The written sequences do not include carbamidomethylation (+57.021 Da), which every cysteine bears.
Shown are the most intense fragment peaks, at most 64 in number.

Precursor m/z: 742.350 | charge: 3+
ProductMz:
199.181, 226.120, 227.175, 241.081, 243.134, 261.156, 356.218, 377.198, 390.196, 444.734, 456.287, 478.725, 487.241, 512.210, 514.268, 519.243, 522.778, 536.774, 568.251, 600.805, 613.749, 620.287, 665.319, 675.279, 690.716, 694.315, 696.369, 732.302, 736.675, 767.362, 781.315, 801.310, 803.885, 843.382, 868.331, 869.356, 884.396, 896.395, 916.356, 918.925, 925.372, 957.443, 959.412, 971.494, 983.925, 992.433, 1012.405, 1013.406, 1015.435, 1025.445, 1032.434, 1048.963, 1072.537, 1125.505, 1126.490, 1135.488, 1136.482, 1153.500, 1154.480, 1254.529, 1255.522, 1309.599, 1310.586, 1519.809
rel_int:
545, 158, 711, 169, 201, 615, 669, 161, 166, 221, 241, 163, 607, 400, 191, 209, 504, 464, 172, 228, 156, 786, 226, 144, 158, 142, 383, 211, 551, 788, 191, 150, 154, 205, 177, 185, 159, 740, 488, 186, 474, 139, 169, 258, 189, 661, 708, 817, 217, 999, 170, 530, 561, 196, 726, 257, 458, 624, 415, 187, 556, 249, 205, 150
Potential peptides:
1. KLSETHGYGVQEEFTEENK, almost certain
PTMs: none | Elemental formula: C96H145N25O36 | Calculated monoisotopic mass: 2224.0284 Da | Matched intensity: 48% | Organism: Homo sapiens | Order not fixed by the main ion series: S3-E4, T5-H6, N18-K19
Fragment assignments:
261.16	y2
377.20	b7^2
390.20	y3
478.73	b9-NH3^2
487.24	b9^2
519.24	y4
536.77	b10^2
568.25	y9-H2O^2
600.81	b11^2
620.29	y5
665.32	b12^2
696.37	b6
736.68	p-NH3^3
767.36	y6
884.40	y15^2
896.40	y7
983.93	y17-NH3^2
992.43	y17^2
1025.45	y8
1048.96	y18^2
1072.54	b10
1135.49	y9-H2O
1136.48	y9-NH3
1153.50	y9
1309.60	y11

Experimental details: Sampled organism(s): Homo sapiens. Conditions of this sample: material: peripheral blood mononuclear cell nuclear extract; treatment: none (nuclear proteome); extract: nuclear extract, FASP digest; method: label-free, SAX fractionation; fraction: SAX pH 4. Precursor fragmentation: HCD.